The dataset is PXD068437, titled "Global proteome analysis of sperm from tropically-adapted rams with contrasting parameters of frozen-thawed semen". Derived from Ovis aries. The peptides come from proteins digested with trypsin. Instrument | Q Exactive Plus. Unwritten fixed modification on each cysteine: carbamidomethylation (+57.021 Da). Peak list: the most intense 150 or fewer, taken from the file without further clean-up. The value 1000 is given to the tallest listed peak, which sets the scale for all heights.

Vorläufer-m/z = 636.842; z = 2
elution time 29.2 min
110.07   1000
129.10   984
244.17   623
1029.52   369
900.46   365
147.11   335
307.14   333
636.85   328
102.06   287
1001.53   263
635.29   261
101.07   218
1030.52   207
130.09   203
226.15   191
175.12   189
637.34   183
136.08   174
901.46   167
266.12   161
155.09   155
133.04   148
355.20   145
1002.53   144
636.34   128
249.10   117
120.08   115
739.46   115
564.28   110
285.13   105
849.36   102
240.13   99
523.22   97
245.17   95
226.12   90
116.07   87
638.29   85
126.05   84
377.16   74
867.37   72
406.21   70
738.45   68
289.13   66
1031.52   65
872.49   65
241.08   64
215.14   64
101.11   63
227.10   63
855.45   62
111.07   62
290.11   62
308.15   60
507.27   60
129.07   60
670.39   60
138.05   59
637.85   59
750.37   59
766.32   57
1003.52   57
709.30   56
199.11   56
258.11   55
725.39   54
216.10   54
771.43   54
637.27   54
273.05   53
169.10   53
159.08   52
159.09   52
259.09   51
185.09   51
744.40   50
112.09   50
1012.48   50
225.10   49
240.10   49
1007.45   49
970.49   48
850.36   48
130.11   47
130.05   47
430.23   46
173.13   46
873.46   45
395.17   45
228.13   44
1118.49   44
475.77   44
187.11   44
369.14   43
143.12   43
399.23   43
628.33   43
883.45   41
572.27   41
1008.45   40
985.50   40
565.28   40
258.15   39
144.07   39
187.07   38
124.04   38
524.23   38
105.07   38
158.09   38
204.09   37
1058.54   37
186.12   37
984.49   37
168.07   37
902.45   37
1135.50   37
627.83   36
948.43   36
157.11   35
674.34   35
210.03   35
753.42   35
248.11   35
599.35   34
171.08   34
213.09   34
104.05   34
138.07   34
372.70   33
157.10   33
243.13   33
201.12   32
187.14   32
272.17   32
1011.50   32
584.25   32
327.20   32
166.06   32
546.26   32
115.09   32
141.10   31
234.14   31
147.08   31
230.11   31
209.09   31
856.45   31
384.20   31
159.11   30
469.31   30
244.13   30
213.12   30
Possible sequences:
- RLEVTATEEPK	almost certain, 99%
Elemental formula: C54H93N15O20
Intensity explained: 36%
Protein match: Uncharacterized protein (CCDC116, A0AC11CSP7)
Position in protein: 405-415
Observed mass: 1271.669 Da
Termini: one end was not made by the enzyme
Peak assignments: 101.11 -> Imm-K; 102.06 -> Imm-E; 112.09 -> Imm-R-NH3; 129.10 -> y1-H2O; 130.09 -> y1-NH3; 130.11 -> y1-H2O isotope; 147.11 -> y1; 226.15 -> y2-H2O; 244.17 -> y2; 245.17 -> y2 isotope; 355.20 -> y3-H2O; 399.23 -> b3; 599.35 -> b5; 627.83 -> parent-H2O++; 628.33 -> parent-NH3++; 636.85 -> parent++; 637.34 -> parent++ isotope; 670.39 -> b6; 753.42 -> b7-H2O; 771.43 -> b7; 883.45 -> b8-NH3; 1001.53 -> a9; 1002.53 -> a9 isotope; 1011.50 -> b9-H2O; 1029.52 -> b9; 1030.52 -> b9 isotope; 1031.52 -> b9 2nd isotope